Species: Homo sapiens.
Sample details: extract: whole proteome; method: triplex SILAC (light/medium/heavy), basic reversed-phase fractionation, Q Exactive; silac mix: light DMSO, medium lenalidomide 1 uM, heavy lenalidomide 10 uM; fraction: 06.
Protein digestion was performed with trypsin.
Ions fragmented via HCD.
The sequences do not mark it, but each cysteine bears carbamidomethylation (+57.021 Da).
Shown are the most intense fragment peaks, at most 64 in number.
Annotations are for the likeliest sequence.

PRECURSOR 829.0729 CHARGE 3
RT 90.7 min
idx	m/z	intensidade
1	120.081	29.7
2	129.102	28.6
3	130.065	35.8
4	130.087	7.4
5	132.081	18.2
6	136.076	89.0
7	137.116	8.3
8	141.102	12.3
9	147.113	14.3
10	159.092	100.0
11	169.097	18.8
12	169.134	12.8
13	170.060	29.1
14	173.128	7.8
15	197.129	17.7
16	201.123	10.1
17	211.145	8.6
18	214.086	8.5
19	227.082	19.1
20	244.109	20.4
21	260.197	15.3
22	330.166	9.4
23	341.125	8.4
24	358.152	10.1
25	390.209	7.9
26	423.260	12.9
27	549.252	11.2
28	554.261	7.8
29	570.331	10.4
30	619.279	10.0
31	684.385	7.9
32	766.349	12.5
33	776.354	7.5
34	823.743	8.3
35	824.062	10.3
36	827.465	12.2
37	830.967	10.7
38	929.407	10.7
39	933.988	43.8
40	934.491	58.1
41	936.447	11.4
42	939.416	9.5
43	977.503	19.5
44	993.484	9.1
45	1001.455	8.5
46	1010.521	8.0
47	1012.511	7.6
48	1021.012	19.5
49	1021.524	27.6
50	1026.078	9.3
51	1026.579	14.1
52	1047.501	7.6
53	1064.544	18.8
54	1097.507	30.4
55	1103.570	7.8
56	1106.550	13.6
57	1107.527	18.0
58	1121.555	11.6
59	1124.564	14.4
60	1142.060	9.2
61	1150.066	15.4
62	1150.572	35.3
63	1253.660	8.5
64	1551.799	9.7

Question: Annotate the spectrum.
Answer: 147.113 (y1 +K), 260.197 (y2 +L), 423.260 (y3 +Y), 570.331 (y4 +F), 1124.564 (y8), 1551.799 (y12), 933.988 (y15++ +PAF), 977.503 (y16++ +S), 1021.012 (y17++ +S), 1064.544 (y18++ +S), 1121.555 (y19++ +N), 1150.066 (y20++ +G), 244.109 (b2 +WG), 358.152 (b3 +N), 129.102 (y1-H2O), 130.087 (y1-NH3), 1106.550 (y8-H2O), 1107.527 (y8-NH3), 1012.511 (y17-NH3++), 341.125 (b3-NH3), 141.102 (PA-CO internal), 169.097 (PA internal), 120.081 (imm F), 136.076 (imm Y), 159.092 (imm W), 934.491 (y15++ isotope), 1150.572 (y20++ isotope)

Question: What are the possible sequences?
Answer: WGNSSSPAFGELKDYYLFYLK (99%)

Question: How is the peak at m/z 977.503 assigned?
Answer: Peak at m/z 977.503, assigned y16++: the last 16 residues (SPAFGELKDYYLFYLK), charge 2+.

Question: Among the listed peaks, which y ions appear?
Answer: y1, y2, y3, y4, y8, y12, y15, y16, y17, y18, y19 and y20.

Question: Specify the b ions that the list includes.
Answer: b2 and b3.